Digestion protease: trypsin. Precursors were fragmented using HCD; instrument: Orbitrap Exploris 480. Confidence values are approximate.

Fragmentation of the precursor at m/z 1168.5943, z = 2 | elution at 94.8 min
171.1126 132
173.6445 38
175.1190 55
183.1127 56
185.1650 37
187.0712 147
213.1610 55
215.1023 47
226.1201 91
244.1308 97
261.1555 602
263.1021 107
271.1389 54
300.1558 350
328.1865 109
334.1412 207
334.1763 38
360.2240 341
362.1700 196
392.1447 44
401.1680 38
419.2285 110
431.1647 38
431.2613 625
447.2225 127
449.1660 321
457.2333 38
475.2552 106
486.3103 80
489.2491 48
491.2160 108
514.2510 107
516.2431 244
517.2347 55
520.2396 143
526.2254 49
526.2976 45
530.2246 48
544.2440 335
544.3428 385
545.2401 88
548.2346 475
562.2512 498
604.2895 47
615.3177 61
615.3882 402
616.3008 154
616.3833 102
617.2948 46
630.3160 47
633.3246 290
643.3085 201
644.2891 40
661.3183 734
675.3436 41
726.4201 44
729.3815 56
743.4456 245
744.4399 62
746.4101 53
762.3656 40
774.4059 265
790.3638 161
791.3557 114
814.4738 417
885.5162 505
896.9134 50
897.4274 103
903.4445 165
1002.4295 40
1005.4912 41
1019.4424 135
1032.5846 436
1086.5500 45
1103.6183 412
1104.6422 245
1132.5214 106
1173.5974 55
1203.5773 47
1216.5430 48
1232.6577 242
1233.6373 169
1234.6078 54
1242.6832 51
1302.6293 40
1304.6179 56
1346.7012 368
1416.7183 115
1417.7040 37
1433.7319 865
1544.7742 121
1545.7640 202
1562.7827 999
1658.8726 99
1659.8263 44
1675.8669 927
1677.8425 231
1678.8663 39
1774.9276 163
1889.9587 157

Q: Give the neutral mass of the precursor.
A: Subtract 1.00728 from the m/z and multiply the result by 2: 2335.174 Da.

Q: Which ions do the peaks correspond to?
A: 261.16 = y2 | 360.22 = y3 | 431.26 = y4 | 544.34 = y5 | 615.39 = y6 | 743.45 = y7 | 814.47 = y8 | 885.52 = y9 | 1032.58 = y10 | 1103.62 = y11 | 1232.66 = y12 | 1346.70 = y13 | 1433.73 = y14 | 1562.78 = y15 | 1675.87 = y16 | 1774.93 = y17 | 1889.96 = y18 | 171.11 = b2 | 300.16 = b3 | 447.22 = b4 | 562.25 = b5 | 661.32 = b6 | 774.41 = b7 | 903.44 = b8 | 244.13 = y2-NH3 | 726.42 = y7-NH3 | 1416.72 = y14-NH3 | 1544.77 = y15-H2O | 1545.76 = y15-NH3 | 544.24 = b5-H2O | 643.31 = b6-H2O | 1216.54 = b11-NH3 | 419.23 = a4 | 633.32 = a6 | 746.41 = a7 | 185.17 = int. VI-CO | 187.07 = int. GE | 213.16 = int. VI | 215.10 = int. DV | 263.10 = int. FD | 271.14 = int. AAQ | 328.19 = int. DVI | 334.14 = int. GEF | 362.17 = int. FDV | 392.14 = int. EFD | 449.17 = int. GEFD | 475.26 = int. FDVI | 491.22 = int. EFDV

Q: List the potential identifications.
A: IGEFDVIESNEAFAAQALAVNK
Conf.: confident